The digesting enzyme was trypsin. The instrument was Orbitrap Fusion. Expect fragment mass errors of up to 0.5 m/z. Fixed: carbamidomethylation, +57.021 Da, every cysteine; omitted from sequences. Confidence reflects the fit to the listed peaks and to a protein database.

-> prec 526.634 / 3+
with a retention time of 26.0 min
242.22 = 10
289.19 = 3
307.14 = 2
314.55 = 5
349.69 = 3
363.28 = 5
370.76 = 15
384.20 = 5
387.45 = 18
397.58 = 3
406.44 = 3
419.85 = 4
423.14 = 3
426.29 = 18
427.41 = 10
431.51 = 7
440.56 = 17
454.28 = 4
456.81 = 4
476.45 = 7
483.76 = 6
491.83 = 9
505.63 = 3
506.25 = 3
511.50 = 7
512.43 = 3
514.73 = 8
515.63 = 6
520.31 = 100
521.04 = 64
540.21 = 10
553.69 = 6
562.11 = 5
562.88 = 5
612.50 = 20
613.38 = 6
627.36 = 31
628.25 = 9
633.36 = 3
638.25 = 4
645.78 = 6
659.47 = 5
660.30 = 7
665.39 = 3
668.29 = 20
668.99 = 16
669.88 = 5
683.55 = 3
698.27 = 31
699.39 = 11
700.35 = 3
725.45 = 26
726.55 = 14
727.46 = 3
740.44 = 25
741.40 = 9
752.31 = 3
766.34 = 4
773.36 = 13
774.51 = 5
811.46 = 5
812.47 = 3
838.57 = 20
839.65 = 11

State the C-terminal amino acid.
Arginine, R.

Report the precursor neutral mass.
Applying (m/z − 1.00728) × 3 yields 1576.880 Da.

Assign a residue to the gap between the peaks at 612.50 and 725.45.
Here the gap is 112.95, a match for leucine or isoleucine (L/I) with its residue mass of 113.08.

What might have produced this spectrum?
RVNLELILSNHNR - almost certain, 99%

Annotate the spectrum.
242.22 [b4^2]; 289.19 [y2]; 363.28 [b6^2]; 370.76 [y6^2]; 419.85 [b7^2]; 426.29 [y3]; 476.45 [b8^2]; 521.04 [parent-H2O^3]; 540.21 [y4]; 612.50 [b5]; 613.38 [b5 13C]; 627.36 [y5]; 628.25 [y5 13C]; 725.45 [b6]; 726.55 [b6 13C]; 740.44 [y6]; 741.40 [y6 13C]; 838.57 [b7]; 839.65 [b7 13C]

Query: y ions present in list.
y2, y3, y4, y5 and y6.

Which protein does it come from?
Ferredoxin (B2M23_11935, A0AAC9QUW4), residues 88 to 100; it is shared, with other genes numbering 1.